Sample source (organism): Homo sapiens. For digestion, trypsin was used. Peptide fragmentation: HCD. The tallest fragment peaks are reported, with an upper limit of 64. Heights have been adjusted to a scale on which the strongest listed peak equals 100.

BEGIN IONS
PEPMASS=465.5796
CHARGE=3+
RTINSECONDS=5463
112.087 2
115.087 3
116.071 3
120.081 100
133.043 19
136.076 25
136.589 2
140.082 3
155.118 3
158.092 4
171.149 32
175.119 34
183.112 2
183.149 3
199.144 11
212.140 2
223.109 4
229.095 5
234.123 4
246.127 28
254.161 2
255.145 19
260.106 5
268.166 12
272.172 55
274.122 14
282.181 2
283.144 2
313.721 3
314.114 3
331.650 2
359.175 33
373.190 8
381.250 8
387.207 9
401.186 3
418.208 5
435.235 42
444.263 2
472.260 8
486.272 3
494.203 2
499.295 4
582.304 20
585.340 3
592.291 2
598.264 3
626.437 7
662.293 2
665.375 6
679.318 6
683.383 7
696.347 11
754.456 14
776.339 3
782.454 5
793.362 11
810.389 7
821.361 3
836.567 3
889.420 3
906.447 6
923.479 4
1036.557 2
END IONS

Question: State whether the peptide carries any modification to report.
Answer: Yes. Mods: carbamidomethylation on C3.

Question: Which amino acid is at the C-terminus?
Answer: R, that is, arginine.

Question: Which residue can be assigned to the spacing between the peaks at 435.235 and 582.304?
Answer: It works out to 147.069, which fits phenylalanine (F) (residue mass 147.068).

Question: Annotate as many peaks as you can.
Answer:
- y_1 +R, 175.12
- y_2 +P, 272.17
- y_2++, 136.59
- y_3 +Y, 435.24
- y_4 +F, 582.30
- y_5 +N, 696.35
- y_6 +N, 810.39
- y_7 +L, 923.48
- y_8 +L, 1036.56
- b_2 +VV, 199.14
- b_3 +C(+57.02), 359.18
- b_4 +L, 472.26
- b_5 +L, 585.34
- y_1-NH3, 158.09
- y_2-H2O, 254.16
- y_2-NH3, 255.15
- y_3-NH3, 418.21
- y_4-NH3++, 283.14
- y_5-NH3, 679.32
- y_6-NH3, 793.36
- y_7-NH3, 906.45
- a_2, 171.15
- a_4, 444.26
- NN internal, 229.10
- C(+57.02)L-CO internal, 246.13
- VC(+57.02) internal, 260.11
- C(+57.02)L internal, 274.12
- VC(+57.02)L internal, 373.19
- C(+57.02)LL internal, 387.21
- VC(+57.02)LL internal, 486.27
- imm(R-NH3), 112.09
- imm(F), 120.08
- imm(C(cam)), 133.04
- imm(Y), 136.08

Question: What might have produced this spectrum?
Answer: VVC(+57.02)LLNNFYPR 0.99